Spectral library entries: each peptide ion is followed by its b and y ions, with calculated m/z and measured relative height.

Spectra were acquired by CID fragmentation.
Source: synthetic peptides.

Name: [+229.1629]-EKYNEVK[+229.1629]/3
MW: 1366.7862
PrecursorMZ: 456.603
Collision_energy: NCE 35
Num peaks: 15
238.176 2 y2^2
244.158 5 b2^2
302.697 2 y3^2
359.718 11 y4^2
376.276 100 y1
382.711 10 b4^2
441.250 13 y5^2
447.232 56 b5^2
475.344 58 y2
487.308 17 b2
496.766 26 b6^2
604.387 13 y3
650.371 9 b3
718.430 1 y4
764.414 2 b4

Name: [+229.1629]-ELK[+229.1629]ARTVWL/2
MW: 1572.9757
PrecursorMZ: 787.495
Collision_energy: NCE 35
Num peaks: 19
318.181 3 y2
359.213 17 b1
450.800 4 b4^2
472.297 8 b2
528.850 29 b5^2
551.850 13 y7^2
579.374 28 b6^2
608.392 91 y8^2
628.908 83 b7^2
674.398 24 y5
721.948 100 b8^2
745.436 22 y6
829.555 16 b3
900.592 7 b4
1056.693 3 b5
1102.693 18 y7
1157.741 2 b6
1215.777 30 y8
1256.809 6 b7

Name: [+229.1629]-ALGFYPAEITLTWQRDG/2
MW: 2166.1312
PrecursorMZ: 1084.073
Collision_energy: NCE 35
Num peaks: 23
414.291 4 b2
471.313 13 b3
618.381 23 b4
645.328 2 y11^2
762.353 6 y6
781.445 100 b5
875.437 4 y7
878.497 4 b6
949.534 6 b7
976.485 4 y8
989.043 6 b15^2
1046.557 23 b16^2
1089.569 2 y9
1191.661 4 b9
1218.611 4 y10
1289.648 2 y11
1292.709 2 b10
1386.701 43 y12
1506.841 2 b12
1549.765 13 y13
1696.833 4 y14
1753.854 9 y15
1866.938 4 y16

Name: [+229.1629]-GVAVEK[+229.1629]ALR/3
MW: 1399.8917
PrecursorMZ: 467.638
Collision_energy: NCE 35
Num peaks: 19
175.119 30 y1
287.192 5 b1
288.203 2 y2
358.753 35 y4^2
359.240 21 y3
386.260 10 b2
423.274 4 y5^2
457.297 19 b3
472.808 3 y6^2
508.327 19 y7^2
521.837 47 b6^2
556.366 18 b4
557.355 83 b7^2
557.861 81 y8^2
613.897 100 b8^2
685.408 18 b5
716.498 2 y4
845.541 2 y5
1015.646 2 y7

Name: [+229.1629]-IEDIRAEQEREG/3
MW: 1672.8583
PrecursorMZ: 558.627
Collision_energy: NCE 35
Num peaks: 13
343.254 1 b1
361.183 2 y3
428.758 1 b5^2
472.297 3 b2
487.736 2 y8^2
490.226 2 y4
528.798 1 b7^2
544.278 57 y9^2
587.324 100 b3
601.792 1 y10^2
618.284 2 y5
657.349 2 b9^2
818.364 2 y7

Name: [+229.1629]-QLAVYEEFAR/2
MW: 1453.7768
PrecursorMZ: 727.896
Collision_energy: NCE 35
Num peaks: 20
246.156 5 y2
326.158 2 y5^2
358.229 52 b1
393.224 41 y3
457.224 5 y7^2
471.313 47 b2
492.743 6 y8^2
522.267 60 y4
542.350 68 b3
641.418 86 b4
651.310 28 y5
804.482 43 b5
814.373 46 y6
913.441 45 y7
933.524 68 b6
984.479 67 y8
1062.567 86 b7
1097.563 100 y9
1209.635 18 b8
1280.672 33 b9

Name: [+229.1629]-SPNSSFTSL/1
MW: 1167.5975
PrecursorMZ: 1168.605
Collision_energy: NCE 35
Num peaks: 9
528.298 15 b3
554.282 1 y5
615.330 26 b4
641.314 2 y6
702.362 54 b5
849.430 82 b6
852.410 80 y8
950.478 100 b7
1037.510 76 b8

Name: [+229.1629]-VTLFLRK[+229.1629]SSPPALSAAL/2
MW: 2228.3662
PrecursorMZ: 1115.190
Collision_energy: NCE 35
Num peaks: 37
329.239 2 b1
430.286 2 b2
543.370 4 b3
635.882 1 y11^2
642.382 2 y7
690.439 5 b4
702.461 6 b8^2
713.933 1 y12^2
739.435 33 y8
745.977 12 b9^2
770.475 2 y13^2
794.503 5 b10^2
803.523 12 b5
826.467 3 y9
843.029 7 b11^2
844.009 4 y14^2
878.548 42 b12^2
900.551 4 y15^2
913.499 9 y10
935.090 50 b13^2
951.075 6 y16^2
959.624 8 b6
978.606 40 b14^2
1014.125 64 b15^2
1049.643 100 b16^2
1270.757 5 y11
1316.882 4 b7
1403.914 5 b8
1426.858 6 y12
1490.946 30 b9
1539.942 4 y13
1587.999 1 b10
1687.010 3 y14
1756.089 2 b12
1800.094 2 y15
1869.173 1 b13
1901.142 4 y16